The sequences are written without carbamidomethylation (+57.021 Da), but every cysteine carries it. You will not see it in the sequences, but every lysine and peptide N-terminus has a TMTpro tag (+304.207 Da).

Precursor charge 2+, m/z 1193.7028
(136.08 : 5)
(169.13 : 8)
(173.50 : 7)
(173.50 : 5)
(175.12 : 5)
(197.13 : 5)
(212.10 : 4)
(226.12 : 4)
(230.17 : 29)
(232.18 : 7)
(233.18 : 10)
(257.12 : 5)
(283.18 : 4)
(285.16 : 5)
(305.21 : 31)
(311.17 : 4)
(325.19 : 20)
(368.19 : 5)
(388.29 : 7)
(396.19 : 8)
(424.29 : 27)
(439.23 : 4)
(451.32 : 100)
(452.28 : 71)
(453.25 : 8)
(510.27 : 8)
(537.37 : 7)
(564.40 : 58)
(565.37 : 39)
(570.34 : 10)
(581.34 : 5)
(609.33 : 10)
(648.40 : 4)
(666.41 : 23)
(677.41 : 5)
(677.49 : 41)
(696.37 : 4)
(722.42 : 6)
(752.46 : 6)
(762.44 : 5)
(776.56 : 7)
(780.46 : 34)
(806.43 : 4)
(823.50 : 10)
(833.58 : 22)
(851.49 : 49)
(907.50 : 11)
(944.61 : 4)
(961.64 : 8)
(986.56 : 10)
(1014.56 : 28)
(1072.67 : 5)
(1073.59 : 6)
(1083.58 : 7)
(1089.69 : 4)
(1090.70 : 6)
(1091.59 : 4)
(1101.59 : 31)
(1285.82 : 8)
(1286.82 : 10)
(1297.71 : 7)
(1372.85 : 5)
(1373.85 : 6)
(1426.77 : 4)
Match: FLTNAYSPVQQGVIIK
How sure: 99%
Modified residues: only the fixed ones; Intensity explained: 83%; Cleavages seen: 14 of 15; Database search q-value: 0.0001; Protein match: PiggyBac transposable element derived 5 (Pgbd5, D3ZSZ4); Organism: Rattus norvegicus; Precursor neutral mass: 2385.391 Da; Residues whose order the peaks leave open: P8-V9
Peak annotations:
ion	m/z
y1	451.32
b1	452.28
y2	564.40
b5	851.49
y3	677.49
b2	565.37
b4	780.46
whole tag	305.21
b7	1101.59
b6	1014.56
a1	424.29
b3	666.41
y5	833.58
internal PVQ	325.19
y9 isotope	1286.82
a5	823.50
a6	986.56
internal PVQQGV	609.33
internal PVQQ	453.25
y9	1285.82
y6	961.64
internal PV-CO	169.13
internal PVQQG	510.27
b7-H2O	1083.58
y4	776.56
a2	537.37
b9	1297.71
y10 isotope	1373.85
a4	752.46
y7 isotope	1090.70
a7	1073.59
y10	1372.85
internal QQ	257.12
internal PV	197.13
imm. Y	136.08
internal QGV	285.16
b4-H2O	762.44
y7-NH3	1072.67
y7	1089.69
b3-H2O	648.40
y6-NH3	944.61

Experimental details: Sample source (organism): Rattus norvegicus. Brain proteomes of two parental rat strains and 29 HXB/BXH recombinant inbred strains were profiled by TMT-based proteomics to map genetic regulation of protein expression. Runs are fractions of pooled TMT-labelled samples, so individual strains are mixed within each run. Protein cleavage by trypsin. The spectra come from Orbitrap Fusion, and fragmentation was by HCD.